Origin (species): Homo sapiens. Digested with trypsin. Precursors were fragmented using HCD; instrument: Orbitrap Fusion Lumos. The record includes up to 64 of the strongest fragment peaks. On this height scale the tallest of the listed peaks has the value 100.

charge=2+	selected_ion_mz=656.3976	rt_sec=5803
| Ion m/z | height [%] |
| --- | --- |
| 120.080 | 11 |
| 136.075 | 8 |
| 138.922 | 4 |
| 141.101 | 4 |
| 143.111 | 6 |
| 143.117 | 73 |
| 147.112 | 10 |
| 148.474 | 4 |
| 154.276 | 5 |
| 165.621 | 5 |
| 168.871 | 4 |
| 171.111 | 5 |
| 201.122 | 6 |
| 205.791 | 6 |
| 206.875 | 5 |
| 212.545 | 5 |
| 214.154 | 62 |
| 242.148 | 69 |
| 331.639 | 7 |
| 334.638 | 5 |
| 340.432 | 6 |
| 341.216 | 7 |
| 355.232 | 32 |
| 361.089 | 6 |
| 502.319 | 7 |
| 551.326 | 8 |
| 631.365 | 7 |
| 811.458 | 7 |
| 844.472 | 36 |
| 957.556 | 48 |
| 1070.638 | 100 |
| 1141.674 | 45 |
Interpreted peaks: 143.117 = a1; 147.112 = y1; 171.111 = b1; 214.154 = a2; 242.148 = b2; 341.216 = internal LLN; 355.232 = b3; 502.319 = y4; 631.365 = y5; 844.472 = y7; 957.556 = y8; 1070.638 = y9; 1141.674 = y10
Matches: {"[Carbamidomethyl]-IALLNVELELK": "75%", "something unlisted": "25%"}